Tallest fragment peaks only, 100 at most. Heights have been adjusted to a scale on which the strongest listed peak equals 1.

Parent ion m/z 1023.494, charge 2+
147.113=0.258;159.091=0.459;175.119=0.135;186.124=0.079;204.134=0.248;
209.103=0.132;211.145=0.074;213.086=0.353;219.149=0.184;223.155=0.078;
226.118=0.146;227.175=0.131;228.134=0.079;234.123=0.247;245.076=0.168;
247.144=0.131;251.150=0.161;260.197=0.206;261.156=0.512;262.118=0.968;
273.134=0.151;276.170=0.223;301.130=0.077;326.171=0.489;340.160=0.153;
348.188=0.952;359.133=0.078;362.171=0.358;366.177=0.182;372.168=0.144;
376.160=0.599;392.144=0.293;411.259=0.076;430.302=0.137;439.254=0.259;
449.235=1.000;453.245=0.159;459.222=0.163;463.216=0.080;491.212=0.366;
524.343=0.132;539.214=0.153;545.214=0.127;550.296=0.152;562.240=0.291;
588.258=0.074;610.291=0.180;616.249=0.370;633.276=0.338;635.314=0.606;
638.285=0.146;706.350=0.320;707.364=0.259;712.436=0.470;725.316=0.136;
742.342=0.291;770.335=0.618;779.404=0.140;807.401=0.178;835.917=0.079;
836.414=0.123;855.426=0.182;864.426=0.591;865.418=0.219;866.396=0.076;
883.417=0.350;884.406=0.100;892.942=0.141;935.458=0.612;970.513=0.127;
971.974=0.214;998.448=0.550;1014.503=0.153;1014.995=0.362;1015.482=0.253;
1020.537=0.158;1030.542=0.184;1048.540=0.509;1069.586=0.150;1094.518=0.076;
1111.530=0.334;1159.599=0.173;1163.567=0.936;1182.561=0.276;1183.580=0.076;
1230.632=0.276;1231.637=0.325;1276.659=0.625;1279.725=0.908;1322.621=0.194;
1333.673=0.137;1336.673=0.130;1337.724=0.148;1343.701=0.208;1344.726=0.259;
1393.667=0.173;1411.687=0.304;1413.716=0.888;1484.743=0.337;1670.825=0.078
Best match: NFNWAHLDIAGTAWTSGGK (confidence 99%)
Formula: C93H132N26O27
Calculated mass: 2044.9755 Da
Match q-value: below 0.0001
Peak annotations:
mz,ion
147.113,y1
159.091,Imm-W
186.124,y2-18
204.134,y2
209.103,int(AH)
223.155,int(HL-28)
234.123,a2
251.150,int(HL)
261.156,y3
262.118,b2
273.134,int(NW-28)
301.130,int(NW)
348.188,y4
359.133,b3-17
366.177,int(HLD)
372.168,int(NWA)
376.160,b3
449.235,y5
459.222,y10-18^2
545.214,b4-17
562.240,b4
616.249,b5-17
633.276,b5
635.314,y6
706.350,y7
707.364,y14^2
742.342,a6
770.335,b6
807.401,y8
835.917,y16^2
836.414,y16^2 13C
855.426,a7
864.426,y9
866.396,b7-17
883.417,b7
892.942,y17^2
935.458,y10
998.448,b8
1048.540,y11
1111.530,b9
1163.567,y12
1182.561,b10
1276.659,y13
1322.621,b12-18
1393.667,b13-18
1413.716,y14
1484.743,y15
1670.825,y16

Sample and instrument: Protein cleavage by trypsin. Recorded on Q Exactive.